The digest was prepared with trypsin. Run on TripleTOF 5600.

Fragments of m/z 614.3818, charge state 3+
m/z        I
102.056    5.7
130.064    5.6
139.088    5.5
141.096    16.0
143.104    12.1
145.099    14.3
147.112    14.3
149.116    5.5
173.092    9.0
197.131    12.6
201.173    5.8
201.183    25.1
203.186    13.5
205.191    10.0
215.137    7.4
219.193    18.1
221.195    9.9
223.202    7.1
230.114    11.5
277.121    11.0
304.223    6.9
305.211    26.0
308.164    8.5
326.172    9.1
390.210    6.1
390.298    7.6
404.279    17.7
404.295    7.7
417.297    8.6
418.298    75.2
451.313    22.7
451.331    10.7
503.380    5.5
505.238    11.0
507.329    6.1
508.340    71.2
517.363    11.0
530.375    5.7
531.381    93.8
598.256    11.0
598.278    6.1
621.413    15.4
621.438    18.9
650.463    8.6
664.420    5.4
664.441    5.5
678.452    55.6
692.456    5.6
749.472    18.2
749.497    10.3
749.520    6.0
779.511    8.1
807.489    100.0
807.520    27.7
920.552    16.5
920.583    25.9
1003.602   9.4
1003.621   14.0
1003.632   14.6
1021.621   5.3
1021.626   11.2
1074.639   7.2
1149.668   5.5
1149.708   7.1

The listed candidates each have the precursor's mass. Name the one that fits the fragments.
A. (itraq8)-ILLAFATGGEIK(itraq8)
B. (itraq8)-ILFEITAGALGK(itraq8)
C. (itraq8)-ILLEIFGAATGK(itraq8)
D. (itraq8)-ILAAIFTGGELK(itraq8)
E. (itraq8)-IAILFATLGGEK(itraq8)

Final answer: B, (itraq8)-ILFEITAGALGK(itraq8). Series b and y, matched ions: 4 for A, 12 for B, 4 for C, 4 for D and 3 for E.

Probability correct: 0.99
Marked peaks:
| m/z | ion |
|---|---|
| 102.056 | imm E |
| 145.099 | int. TA-CO |
| 173.092 | int. TA |
| 215.137 | int. IT |
| 230.114 | int. TAG |
| 305.211 | whole tag |
| 390.298 | a1 |
| 418.298 | b1 |
| 451.313 | y1 |
| 503.380 | a2 |
| 508.340 | y2 |
| 531.381 | b2 |
| 621.413 | y3 |
| 650.463 | a3 |
| 678.452 | b3 |
| 692.456 | y4 |
| 749.472 | y5 |
| 807.489 | b4 |
| 920.583 | b5 |
| 1003.621 | b6-H2O |
| 1021.626 | b6 |
| 1074.639 | b7-H2O |
| 1149.668 | b8 |